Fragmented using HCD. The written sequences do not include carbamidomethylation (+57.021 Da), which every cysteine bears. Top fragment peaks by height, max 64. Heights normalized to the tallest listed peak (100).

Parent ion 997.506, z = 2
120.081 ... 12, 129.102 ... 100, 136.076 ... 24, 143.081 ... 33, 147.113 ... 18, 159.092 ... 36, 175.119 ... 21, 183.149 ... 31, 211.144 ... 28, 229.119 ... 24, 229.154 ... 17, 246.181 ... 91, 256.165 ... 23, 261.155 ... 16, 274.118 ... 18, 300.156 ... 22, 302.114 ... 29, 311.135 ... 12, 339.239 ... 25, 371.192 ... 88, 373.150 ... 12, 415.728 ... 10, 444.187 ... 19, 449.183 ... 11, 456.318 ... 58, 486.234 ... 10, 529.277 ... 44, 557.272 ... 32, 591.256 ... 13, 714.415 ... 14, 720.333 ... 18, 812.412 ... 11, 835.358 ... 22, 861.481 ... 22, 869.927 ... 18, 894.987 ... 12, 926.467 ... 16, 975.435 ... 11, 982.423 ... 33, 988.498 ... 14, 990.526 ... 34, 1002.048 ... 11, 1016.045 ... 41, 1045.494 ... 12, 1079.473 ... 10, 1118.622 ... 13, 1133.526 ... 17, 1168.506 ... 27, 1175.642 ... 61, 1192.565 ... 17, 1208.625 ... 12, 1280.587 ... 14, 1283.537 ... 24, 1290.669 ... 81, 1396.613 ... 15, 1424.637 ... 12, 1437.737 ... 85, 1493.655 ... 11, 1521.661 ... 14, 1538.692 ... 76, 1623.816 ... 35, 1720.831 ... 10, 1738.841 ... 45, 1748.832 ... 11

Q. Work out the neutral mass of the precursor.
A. 1992.997 Da = 2 × (m/z − 1.00728).

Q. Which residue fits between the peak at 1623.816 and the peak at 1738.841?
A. Taking the difference yields 115.025, in agreement with aspartate (D), residue mass 115.027.

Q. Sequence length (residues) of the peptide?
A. Residue count: 18.

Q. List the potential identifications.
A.
* AAIDWFDGKEFSGNPIKV: 0.99

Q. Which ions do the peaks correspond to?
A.
| m/z | ion |
|---|---|
| 246.181 | y2 |
| 456.318 | y4 |
| 714.415 | y7 |
| 861.481 | y8 |
| 990.526 | y9 |
| 1118.622 | y10 |
| 1175.642 | y11 |
| 1290.669 | y12 |
| 1437.737 | y13 |
| 1623.816 | y14 |
| 812.412 | y14²⁺ |
| 1738.841 | y15 |
| 869.927 | y15²⁺ |
| 926.467 | y16²⁺ |
| 143.081 | b2 |
| 256.165 | b3 |
| 371.192 | b4 |
| 557.272 | b5 |
| 1133.526 | b10 |
| 1280.587 | b11 |
| 1424.637 | b13 |
| 1538.692 | b14 |
| 1748.832 | b16 |
| 229.154 | y2-NH3 |
| 1720.831 | y15-H2O |
| 1521.661 | b14-NH3 |
| 529.277 | a5 |
| 988.498 | prec-H2O²⁺ |
| 183.149 | int(PI-CO) |
| 211.144 | int(PI) |
| 229.119 | int(ID) |
| 274.118 | int(DW-CO) |
| 300.156 | int(AID) |
| 302.114 | int(DW) |
| 339.239 | int(PIK) |
| 449.183 | int(DWF) |
| 486.234 | int(AIDW) |
| 120.081 | immonium F |
| 159.092 | immonium W |

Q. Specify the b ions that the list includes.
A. b2, b3, b4, b5, b10, b11, b13, b14 and b16.

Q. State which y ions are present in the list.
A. y2, y4, y7, y8, y9, y10, y11, y12, y13, y14, y15 and y16.

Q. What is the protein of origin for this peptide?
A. RNA-binding protein FUS (FUS, P35637), residues 349 to 366.